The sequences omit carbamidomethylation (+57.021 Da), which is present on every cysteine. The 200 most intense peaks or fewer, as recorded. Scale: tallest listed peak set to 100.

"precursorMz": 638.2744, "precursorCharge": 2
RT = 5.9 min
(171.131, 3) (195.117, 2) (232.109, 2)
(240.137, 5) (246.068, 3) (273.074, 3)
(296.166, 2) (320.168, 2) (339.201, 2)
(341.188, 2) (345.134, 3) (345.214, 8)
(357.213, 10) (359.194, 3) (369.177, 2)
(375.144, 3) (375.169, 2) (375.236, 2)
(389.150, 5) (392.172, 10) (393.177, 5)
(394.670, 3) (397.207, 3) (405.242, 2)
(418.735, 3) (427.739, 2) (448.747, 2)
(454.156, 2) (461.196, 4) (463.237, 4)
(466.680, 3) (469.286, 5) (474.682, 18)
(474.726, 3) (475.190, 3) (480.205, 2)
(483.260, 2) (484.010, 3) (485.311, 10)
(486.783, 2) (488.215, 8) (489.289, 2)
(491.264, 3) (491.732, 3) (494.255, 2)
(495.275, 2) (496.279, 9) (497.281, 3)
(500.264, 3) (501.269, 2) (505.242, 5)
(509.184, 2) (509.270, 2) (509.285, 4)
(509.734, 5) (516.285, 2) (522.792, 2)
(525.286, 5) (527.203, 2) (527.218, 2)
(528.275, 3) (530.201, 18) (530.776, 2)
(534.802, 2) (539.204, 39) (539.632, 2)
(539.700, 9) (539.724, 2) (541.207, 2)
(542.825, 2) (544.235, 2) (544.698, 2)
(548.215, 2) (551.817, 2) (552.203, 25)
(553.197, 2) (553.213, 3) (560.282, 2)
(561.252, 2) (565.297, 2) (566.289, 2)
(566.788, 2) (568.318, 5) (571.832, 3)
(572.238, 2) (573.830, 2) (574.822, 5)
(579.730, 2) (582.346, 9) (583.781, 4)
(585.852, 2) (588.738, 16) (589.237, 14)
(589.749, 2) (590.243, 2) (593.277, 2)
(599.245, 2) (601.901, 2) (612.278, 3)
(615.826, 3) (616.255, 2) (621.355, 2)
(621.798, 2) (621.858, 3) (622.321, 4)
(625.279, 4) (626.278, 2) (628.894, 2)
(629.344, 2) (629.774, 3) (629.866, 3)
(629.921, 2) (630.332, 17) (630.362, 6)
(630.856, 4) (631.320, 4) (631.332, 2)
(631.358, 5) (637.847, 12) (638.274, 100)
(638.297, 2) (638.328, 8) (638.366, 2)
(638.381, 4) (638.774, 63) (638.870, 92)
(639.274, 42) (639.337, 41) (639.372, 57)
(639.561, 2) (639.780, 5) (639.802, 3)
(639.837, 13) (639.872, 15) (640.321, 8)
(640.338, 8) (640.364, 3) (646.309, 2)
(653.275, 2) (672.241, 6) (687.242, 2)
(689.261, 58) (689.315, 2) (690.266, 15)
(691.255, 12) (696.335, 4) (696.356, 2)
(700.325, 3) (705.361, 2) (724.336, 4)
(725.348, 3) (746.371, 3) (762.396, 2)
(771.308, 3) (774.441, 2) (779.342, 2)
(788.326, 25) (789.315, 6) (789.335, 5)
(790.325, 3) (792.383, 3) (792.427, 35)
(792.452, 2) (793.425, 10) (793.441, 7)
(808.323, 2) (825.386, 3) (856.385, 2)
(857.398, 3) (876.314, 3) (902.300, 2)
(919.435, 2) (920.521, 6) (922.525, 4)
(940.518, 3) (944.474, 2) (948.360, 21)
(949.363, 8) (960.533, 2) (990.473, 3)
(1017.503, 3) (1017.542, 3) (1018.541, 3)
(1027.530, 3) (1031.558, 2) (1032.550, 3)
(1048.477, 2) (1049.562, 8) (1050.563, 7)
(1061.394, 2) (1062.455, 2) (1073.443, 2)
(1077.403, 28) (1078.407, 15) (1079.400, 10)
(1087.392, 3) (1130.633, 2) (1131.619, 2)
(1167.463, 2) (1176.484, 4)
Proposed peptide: VVECVHCGCR (confident)
Precursor error: +1.9 ppm
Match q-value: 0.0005
Neutral mass: 1274.534 Da
Residues whose order the peaks leave open: G8-R10
Fragment annotation: 345.13 [y5++], 375.14 [y3-NH3], 389.15 [internal VEC], 392.17 [y3], 393.18 [y3 M+1], 394.67 [y6++], 474.68 [y7++], 488.22 [b4], 530.20 [y8-H2O++], 539.20 [y8++], 552.20 [y4], 579.73 [y9-H2O++], 588.74 [y9++], 589.24 [y9++ M+1], 638.27 [prec++], 672.24 [y5-NH3], 689.26 [y5], 690.27 [y5 M+1], 724.34 [b6], 771.31 [y6-NH3], 788.33 [y6], 789.34 [y6 M+1], 948.36 [y7], 949.36 [y7 M+1], 1077.40 [y8], 1078.41 [y8 M+1], 1176.48 [y9]
Likely also present: KVEKPQGSYIK (2+, m/z 638.87): 357.21 [b3], 485.31 [b4], 792.43 [y7], 920.52 [y8], 1017.54 [b9], 1049.56 [y9]

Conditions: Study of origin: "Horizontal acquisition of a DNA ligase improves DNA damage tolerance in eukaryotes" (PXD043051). Sample organism: Adineta vaga. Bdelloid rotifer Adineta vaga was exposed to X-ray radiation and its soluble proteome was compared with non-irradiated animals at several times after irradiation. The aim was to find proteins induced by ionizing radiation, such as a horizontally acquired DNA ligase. Experimental condition: material: whole animal soluble protein extract. Digestion: trypsin. The instrument used was timsTOF Pro.